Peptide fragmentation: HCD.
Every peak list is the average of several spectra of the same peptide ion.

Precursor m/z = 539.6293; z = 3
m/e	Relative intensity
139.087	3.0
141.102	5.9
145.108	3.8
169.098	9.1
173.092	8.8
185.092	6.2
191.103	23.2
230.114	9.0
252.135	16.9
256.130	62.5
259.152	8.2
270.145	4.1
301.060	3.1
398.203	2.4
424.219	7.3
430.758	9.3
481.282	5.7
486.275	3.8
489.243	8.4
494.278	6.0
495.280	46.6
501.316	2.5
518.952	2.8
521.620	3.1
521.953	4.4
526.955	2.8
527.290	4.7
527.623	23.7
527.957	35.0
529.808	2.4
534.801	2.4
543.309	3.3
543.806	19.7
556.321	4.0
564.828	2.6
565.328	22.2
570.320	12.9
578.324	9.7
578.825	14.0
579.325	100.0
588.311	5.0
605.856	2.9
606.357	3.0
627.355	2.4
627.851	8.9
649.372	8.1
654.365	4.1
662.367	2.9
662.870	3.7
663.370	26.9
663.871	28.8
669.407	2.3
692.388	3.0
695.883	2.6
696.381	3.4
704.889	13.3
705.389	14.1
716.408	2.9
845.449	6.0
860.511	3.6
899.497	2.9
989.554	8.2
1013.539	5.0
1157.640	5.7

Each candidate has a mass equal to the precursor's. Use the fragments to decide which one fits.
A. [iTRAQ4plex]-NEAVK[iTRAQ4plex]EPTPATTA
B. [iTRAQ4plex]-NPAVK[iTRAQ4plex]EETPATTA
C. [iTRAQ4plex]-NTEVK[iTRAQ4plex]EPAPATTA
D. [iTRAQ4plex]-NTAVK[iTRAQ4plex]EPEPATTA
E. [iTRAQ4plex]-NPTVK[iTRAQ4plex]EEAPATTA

Candidate C. Count the b and y ions that match: 6 for A, 6 for B, 14 for C, 6 for D and 8 for E.

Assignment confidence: 99%
Fragment assignments:
141.102 → PA-28 internal
145.108 → cleaved tag
169.098 → PA internal
173.092 → y2-18
191.103 → y2
252.135 → PAT-18 internal
259.152 → b1
270.145 → PAT internal
430.758 → b5^2+
486.275 → b6-18^2+
489.243 → b3
495.280 → b6^2+
501.316 → EVK[iTRAQ4plex] internal
534.801 → b7-18^2+
543.806 → b7^2+
564.828 → y10^2+
579.325 → b8^2+
588.311 → b4
627.851 → b9^2+
654.365 → b10-18^2+
663.370 → b10^2+
663.871 → b10^2+ isotope
704.889 → b11-18^2+
705.389 → b11-18^2+ isotope
860.511 → b5
989.554 → b6
1157.640 → b8